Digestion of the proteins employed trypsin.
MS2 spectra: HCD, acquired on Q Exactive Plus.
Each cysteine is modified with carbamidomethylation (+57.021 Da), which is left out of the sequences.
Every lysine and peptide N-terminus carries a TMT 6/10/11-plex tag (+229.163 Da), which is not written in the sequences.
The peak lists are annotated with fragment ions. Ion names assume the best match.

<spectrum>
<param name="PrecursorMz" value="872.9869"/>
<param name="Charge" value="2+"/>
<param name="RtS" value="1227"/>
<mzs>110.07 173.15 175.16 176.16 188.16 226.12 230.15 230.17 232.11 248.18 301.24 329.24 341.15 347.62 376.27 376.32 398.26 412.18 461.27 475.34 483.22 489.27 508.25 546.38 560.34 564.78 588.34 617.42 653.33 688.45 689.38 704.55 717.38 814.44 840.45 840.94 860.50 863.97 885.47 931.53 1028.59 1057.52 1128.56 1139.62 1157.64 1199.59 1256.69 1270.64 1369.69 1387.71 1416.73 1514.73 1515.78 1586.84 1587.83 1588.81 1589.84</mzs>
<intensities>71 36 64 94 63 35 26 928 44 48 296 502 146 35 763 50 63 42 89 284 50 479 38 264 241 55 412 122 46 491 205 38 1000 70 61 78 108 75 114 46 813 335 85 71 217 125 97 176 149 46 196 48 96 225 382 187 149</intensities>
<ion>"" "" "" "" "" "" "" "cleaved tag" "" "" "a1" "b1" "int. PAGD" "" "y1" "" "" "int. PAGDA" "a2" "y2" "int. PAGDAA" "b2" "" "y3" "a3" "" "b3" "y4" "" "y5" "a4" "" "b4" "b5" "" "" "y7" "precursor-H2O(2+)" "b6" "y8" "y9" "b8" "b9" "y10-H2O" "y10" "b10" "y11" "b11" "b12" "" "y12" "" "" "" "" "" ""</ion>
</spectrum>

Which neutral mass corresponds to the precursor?
(m/z − 1.00728) × 2 = 1743.959 Da.

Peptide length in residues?
The peptide has 13 residues.

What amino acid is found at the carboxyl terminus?
K (lysine).

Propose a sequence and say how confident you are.
VCVEPAGDAAAVK
Probability: 0.99
Alternative assignments: none in contention

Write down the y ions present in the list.
y1, y2, y3, y4, y5, y7, y8, y9, y10, y11 and y12.